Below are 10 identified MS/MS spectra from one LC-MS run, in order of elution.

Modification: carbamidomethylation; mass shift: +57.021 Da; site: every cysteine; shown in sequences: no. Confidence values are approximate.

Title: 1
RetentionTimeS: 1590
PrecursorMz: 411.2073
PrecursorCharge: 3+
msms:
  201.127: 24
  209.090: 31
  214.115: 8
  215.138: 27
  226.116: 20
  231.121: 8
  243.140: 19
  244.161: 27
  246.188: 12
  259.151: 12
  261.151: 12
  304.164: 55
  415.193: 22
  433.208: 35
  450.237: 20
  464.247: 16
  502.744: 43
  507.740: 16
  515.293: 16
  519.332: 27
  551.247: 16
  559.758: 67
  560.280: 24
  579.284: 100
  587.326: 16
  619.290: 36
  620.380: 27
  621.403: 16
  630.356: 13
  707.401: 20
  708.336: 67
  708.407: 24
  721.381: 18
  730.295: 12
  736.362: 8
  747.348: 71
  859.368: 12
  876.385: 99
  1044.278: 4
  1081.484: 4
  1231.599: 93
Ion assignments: 304.16 (y2 +ER), 433.21 (y3 +E), 619.29 (y4 +W), 747.35 (y5 +Q), 876.39 (y6 +E), 502.74 (y7 2+ +K), 559.76 (y8 2+ +N), 243.14 (b4 2+), 415.19 (y3-H2O), 859.37 (y6-NH3), 551.25 (y8-NH3 2+)
ID: LNKEQWEER
Assignment confidence: almost certain, 99%
Theoretical neutral mass: 1230.5993 Da

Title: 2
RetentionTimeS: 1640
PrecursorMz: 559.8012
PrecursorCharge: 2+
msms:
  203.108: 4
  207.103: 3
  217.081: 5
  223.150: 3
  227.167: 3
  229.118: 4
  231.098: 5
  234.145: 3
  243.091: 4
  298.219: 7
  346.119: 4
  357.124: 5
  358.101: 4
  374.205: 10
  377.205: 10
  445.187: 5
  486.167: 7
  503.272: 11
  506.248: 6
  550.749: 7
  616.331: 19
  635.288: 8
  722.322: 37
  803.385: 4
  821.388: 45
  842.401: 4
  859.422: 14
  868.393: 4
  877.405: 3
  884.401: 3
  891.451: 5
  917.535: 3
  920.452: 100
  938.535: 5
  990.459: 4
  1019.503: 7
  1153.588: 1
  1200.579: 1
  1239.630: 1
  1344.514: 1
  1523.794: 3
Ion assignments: 377.21 (y3 +TEK), 506.25 (y4 +E), 635.29 (y5 +E), 722.32 (y6 +S), 821.39 (y7 +V), 920.45 (y8 +V), 803.39 (y7-H2O), 217.08 (internal SE), 231.10 (internal ET)
ID: VVVVSEETEK
Assignment confidence: almost certain, 99%
Theoretical neutral mass: 1117.5867 Da

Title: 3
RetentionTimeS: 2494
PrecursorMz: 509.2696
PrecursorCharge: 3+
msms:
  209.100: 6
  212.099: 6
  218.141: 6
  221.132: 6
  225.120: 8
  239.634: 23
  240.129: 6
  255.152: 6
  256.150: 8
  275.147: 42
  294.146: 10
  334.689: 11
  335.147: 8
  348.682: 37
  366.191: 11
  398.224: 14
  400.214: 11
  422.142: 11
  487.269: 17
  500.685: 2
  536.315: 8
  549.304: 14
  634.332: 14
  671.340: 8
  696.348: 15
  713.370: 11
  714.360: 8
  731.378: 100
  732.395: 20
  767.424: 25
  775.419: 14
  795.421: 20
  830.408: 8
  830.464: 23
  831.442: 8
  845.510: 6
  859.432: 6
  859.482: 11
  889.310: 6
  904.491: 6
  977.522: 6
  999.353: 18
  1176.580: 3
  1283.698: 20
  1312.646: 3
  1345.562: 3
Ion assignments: 487.27 (y5), 634.33 (y6 +F), 731.38 (y7 +P), 366.19 (y7 2+), 830.46 (y8 +V), 977.52 (y9 +F), 239.63 (b4 2+), 275.15 (b5 2+ +A), 696.35 (b6 +F), 348.68 (b6 2+), 795.42 (b7 +V), 398.22 (b7 2+), 713.37 (y7-H2O), 714.36 (y7-NH3)
ID: RSPHAFVPFSAGPR
Assignment confidence: highly likely, 90%
Theoretical neutral mass: 1524.7950 Da

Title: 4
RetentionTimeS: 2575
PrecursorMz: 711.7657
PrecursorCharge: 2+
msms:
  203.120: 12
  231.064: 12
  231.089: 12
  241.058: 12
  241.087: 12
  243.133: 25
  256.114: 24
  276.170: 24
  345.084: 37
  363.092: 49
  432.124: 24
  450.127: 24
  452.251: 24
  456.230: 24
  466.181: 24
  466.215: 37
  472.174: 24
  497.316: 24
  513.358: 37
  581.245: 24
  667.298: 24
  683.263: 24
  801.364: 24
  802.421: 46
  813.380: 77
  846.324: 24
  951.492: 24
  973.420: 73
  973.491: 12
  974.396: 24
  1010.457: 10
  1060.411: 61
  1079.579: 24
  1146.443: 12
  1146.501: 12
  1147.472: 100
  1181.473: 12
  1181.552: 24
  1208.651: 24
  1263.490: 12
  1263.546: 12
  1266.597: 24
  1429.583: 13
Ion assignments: 813.38 (y6), 973.42 (y7 +C), 1147.47 (y9 +SS), 363.09 (b3 +CDS), 450.13 (b4 +S), 345.08 (b3-H2O), 432.12 (b4-H2O)
ID: CDSSCTFVCMR
Assignment confidence: highly likely, 90%
Theoretical neutral mass: 1421.5196 Da | Protein match: C-type lectin domain-containing protein (LOC110491340, A0A060XZ77)

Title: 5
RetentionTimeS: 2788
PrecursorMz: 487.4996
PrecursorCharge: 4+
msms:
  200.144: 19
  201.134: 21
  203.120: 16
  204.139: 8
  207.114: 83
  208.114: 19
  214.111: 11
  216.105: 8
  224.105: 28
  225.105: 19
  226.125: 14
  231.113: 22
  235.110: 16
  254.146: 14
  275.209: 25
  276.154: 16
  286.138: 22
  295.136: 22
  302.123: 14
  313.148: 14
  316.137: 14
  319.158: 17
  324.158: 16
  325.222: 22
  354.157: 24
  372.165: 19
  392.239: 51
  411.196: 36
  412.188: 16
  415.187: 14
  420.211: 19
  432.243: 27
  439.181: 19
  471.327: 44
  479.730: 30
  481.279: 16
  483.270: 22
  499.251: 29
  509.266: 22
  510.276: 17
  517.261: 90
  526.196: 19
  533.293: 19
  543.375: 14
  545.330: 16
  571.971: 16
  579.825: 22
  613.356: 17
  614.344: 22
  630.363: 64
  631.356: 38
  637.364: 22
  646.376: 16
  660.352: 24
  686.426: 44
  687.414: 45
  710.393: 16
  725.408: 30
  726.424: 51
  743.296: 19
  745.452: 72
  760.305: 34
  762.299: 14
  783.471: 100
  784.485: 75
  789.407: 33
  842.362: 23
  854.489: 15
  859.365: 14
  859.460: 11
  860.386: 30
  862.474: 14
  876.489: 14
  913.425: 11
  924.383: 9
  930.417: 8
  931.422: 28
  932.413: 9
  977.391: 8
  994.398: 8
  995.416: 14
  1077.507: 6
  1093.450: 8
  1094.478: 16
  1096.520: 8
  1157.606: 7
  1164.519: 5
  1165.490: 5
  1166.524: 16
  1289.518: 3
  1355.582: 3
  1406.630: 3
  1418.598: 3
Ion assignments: 275.21 (y2 +KK), 471.33 (y4 +PV), 686.43 (y7 +GSA), 783.47 (y8 +P), 392.24 (y8 2+), 235.11 (b2 +AY), 994.40 (b8), 1164.52 (b10 +VA), 207.11 (a2)
ID: AYFSHWDSVAPGSAPVKK
Assignment confidence: highly likely, 90%
Theoretical neutral mass: 1945.9686 Da

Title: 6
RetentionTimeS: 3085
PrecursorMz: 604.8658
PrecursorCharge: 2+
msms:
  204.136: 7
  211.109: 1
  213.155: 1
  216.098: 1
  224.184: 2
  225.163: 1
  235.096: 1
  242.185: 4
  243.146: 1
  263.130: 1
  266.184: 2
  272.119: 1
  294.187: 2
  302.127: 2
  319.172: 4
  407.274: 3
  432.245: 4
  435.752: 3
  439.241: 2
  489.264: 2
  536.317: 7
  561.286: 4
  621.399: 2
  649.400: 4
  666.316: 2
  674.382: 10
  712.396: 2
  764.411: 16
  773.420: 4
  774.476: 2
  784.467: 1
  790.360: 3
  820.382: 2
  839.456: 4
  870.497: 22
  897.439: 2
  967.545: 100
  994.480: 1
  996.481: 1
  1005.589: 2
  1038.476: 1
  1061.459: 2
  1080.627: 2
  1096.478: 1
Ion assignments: 204.14 (y2 +GK), 432.25 (y4 +LD), 561.29 (y5 +E), 674.38 (y6 +L), 870.50 (y8 +PV), 435.75 (y8 2+), 967.55 (y9 +P), 1080.63 (y10 +L), 242.19 (b2 +KL), 1005.59 (b9), 225.16 (b2-NH3)
ID: KLPPVLELDGK
Assignment confidence: almost certain, 99%
Theoretical neutral mass: 1207.7176 Da

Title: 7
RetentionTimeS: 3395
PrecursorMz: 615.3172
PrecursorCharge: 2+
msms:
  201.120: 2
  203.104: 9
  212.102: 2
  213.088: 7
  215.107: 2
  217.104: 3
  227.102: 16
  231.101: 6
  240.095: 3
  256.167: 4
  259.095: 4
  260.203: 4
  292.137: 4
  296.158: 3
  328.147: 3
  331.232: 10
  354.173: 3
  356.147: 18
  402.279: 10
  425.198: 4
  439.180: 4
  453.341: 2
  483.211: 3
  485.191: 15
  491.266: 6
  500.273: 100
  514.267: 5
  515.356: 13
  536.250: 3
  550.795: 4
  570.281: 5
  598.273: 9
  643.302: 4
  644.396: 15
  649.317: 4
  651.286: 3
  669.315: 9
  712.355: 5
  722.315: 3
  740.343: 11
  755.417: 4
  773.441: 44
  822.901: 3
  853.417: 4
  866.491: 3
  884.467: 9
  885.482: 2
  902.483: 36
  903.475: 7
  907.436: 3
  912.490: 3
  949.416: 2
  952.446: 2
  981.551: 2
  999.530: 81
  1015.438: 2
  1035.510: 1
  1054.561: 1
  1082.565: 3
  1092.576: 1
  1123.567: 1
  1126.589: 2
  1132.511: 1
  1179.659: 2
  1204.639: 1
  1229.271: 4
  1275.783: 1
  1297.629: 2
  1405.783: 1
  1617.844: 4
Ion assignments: 331.23 (y3 +ALK), 402.28 (y4 +A), 515.36 (y5 +L), 644.40 (y6 +E), 773.44 (y7 +E), 902.48 (y8 +E), 999.53 (y9 +P), 500.27 (y9 2+), 550.80 (y10 2+ +T), 231.10 (b2 +ET), 328.15 (b3 +P), 755.42 (y7-H2O), 884.47 (y8-H2O), 491.27 (y9-H2O 2+), 1082.57 (y10-H2O), 213.09 (b2-H2O), 439.18 (b4-H2O), 203.10 (a2), 227.10 (internal PE), 256.17 (internal LAA), 356.15 (internal PEE), 485.19 (internal PEEE), 598.27 (internal PEEEL)
ID: ETPEEELAALK
Assignment confidence: almost certain, 99%
Theoretical neutral mass: 1228.6187 Da | Protein match: C-type lectin domain-containing protein (LOC100301666, A0A8C7SWX8)

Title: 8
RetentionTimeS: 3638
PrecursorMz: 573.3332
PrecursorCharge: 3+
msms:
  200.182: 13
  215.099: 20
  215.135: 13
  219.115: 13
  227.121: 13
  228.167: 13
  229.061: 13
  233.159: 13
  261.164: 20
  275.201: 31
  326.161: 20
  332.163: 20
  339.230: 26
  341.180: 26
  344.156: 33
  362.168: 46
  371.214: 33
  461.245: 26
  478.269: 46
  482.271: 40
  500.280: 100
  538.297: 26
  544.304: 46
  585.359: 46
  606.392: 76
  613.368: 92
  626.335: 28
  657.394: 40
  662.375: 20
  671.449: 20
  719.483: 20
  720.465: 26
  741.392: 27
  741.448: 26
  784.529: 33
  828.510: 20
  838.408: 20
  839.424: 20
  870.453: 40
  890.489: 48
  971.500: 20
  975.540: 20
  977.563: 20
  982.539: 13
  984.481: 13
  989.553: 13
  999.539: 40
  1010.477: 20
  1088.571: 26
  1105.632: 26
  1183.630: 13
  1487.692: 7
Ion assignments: 606.39 (y5), 719.48 (y6 +I), 977.56 (y8 +EE), 1105.63 (y9 +Q), 500.28 (b4), 613.37 (b5 +L), 371.21 (b6 2+ +Q), 870.45 (b7 +E), 1183.63 (b10 +EIA), 544.30 (y9-H2O 2+), 482.27 (b4-H2O)
ID: RIETLQEEIAFLKK
Assignment confidence: almost certain, 99%
Theoretical neutral mass: 1716.9774 Da

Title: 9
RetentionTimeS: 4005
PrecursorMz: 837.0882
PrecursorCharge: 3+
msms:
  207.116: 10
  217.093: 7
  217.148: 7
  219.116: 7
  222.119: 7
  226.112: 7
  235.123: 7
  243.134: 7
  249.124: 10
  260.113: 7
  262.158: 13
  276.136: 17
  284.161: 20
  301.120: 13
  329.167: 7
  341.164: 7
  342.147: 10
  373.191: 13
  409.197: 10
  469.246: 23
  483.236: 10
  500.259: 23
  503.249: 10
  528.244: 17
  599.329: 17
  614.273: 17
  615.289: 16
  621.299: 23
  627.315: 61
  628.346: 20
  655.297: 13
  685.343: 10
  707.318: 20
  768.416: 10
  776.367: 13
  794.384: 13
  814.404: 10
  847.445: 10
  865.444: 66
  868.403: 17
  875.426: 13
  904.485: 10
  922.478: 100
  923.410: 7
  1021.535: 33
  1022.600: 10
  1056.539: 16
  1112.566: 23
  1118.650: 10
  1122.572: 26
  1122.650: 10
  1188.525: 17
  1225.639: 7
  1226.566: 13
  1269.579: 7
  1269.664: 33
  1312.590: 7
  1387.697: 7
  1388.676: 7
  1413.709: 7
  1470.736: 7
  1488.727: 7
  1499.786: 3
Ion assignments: 469.25 (y5), 865.44 (y9), 922.48 (y10 +G), 1021.54 (y11 +V), 1122.57 (y12 +T), 1269.66 (y13 +F), 627.32 (b6), 1112.57 (b11), 1387.70 (b13 +QF), 1488.73 (b14 +T), 847.45 (y9-H2O), 373.19 (b4-H2O), 685.34 (b13-H2O 2+), 1470.74 (b14-H2O), 814.40 (b16-NH3 2+), 207.12 (a2), 599.33 (a6), 249.12 (internal FT), 621.30 (internal PFQFT)
ID: YAGVHVPGSPFQFTVGPLGEGGAHK
Assignment confidence: highly likely, 90%
Theoretical neutral mass: 2508.2550 Da | Protein match: Filamin A (flna, A0A8C7P4Z3)

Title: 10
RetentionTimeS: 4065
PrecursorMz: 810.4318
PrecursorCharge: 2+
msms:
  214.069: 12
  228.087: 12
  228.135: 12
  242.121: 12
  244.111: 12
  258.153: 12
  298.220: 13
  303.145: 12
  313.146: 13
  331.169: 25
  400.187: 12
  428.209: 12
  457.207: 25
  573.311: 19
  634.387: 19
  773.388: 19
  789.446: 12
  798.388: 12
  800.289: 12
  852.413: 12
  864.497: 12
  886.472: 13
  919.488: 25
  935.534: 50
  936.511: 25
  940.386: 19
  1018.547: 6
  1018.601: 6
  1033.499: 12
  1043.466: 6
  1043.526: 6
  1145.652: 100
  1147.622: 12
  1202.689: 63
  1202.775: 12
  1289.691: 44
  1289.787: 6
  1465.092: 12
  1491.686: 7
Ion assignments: 634.39 (y5), 864.50 (y7 +ET), 935.53 (y8 +A), 1145.65 (y10 +PI), 1202.69 (y11 +G), 1289.69 (y12 +S), 313.15 (b4-H2O), 400.19 (b5-H2O), 457.21 (b6-H2O), 228.14 (internal NI)
ID: SAATSGPIAETFNIIK
Assignment confidence: highly likely, 90%
Theoretical neutral mass: 1618.8566 Da | Protein match: Hydroxysteroid dehydrogenase-like protein 2 (hsdl2, A0A8K9WQH6)

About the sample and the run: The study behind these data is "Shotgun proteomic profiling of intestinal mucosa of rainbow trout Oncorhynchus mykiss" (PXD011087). Biological source: Oncorhynchus mykiss. Conditions of this sample: material: posterior intestinal mucosa; treatment: Yersinia ruckeri biotype 1 (CSF007-82) bath exposure; time: 3 days post exposure; extract: FASP tryptic digest. enzyme=trypsin. Instrument: TripleTOF 5600.